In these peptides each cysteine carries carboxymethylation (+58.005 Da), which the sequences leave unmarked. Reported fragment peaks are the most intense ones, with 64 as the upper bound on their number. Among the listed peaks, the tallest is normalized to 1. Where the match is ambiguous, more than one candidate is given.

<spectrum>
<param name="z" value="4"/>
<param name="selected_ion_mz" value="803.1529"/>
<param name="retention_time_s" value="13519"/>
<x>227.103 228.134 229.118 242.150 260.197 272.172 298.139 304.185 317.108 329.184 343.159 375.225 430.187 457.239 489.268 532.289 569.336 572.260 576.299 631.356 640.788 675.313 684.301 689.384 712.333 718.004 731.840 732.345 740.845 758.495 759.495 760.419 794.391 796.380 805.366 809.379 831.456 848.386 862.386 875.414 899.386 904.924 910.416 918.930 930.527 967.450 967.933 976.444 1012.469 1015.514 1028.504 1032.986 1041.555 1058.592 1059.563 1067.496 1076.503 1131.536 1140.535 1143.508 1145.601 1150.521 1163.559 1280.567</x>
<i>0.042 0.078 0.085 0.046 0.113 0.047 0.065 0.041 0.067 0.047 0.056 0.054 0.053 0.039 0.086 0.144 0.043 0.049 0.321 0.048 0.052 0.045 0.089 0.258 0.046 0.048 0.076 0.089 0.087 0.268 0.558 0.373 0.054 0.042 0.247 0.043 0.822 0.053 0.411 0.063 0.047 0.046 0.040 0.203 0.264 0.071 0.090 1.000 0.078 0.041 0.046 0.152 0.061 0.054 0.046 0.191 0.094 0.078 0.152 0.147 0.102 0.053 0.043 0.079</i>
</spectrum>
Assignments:
mz,ion
976.44,b18++
831.46,y8
862.39,b16++
760.42,y7
576.30,y5
930.53,y9
689.38,y6
805.37,b15++
918.93,b17++
1067.50,b20-H2O++
1032.99,b19++
1140.54,b21++
1143.51,b11
260.20,y2
1076.50,b20++
967.93,b18-NH3++
684.30,b13++
732.35,b14-H2O++ isotope
740.85,b14++
489.27,y4
229.12,internal-LD
1280.57,b12
228.13,internal-NL
1131.54,b21-H2O++
1012.47,b10
731.84,b14-H2O++
317.11,internal-SND
1041.56,y10-NH3
343.16,internal-NLD
375.23,y3
1058.59,y10
640.79,b12++
572.26,b11++
718.00,b20+++
899.39,b9
329.18,internal-LSQ
242.15,internal-VAA
910.42,b17-NH3++
Peptide candidates:
1. RSYSSSSGSLMHSLENLDLSQVAAISNDLK (prob. 99%)
Chemical formula: C134H221N39O50S
Precursor mass error: +4.8 ppm
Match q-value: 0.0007
Source protein: Neurofilament light polypeptide (NEFL, F6UX82)
Precursor neutral mass: 3208.582 Da
Order not fixed by the main ion series: R1-S9, L29-K30

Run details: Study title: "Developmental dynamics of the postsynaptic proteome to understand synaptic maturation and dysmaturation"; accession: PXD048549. The study's record names Callithrix jacchus and Mus musculus. Sample details: health: normal; time: adult; extract: postsynaptic density fraction. Enzyme used for proteolysis: trypsin. Fragment spectra were generated by HCD and measured on Q Exactive HF-X.